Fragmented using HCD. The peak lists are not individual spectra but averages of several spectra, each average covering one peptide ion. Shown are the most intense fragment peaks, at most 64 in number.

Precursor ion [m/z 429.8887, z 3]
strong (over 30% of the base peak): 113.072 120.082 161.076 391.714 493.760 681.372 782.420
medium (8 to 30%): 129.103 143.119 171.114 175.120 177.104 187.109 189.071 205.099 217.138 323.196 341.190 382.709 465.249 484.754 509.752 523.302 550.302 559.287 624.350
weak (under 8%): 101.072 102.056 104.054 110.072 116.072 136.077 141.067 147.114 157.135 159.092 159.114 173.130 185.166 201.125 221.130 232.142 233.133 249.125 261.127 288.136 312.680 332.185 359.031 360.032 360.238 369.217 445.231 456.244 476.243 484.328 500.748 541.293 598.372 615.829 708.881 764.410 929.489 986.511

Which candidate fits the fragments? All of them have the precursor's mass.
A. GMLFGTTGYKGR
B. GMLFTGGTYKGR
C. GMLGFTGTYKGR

GMLGFTGTYKGR, choice C.

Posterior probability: 0.99
What each peak is: 175.120 -> y_1, 232.142 -> y_2, 360.238 -> y_3, 523.302 -> y_4, 624.350 -> y_5, 312.680 -> y_5^2, 681.372 -> y_6, 341.190 -> y_6^2, 782.420 -> y_7, 391.714 -> y_7^2, 929.489 -> y_8, 465.249 -> y_8^2, 986.511 -> y_9, 493.760 -> y_9^2, 550.302 -> y_10^2, 615.829 -> y_11^2, 189.071 -> b_2, 332.185 -> y_6-H2O^2, 764.410 -> y_7-H2O, 382.709 -> y_7-H2O^2, 456.244 -> y_8-H2O^2, 484.754 -> y_9-H2O^2, 541.293 -> y_10-H2O^2, 161.076 -> a_2, 143.119 -> int. LG-CO, 171.114 -> int. LG, 177.104 -> int. GF-CO, 205.099 -> int. GF, 221.130 -> int. FT-CO, 249.125 -> int. FT, 104.054 -> immonium M, 120.082 -> immonium F, 136.077 -> immonium Y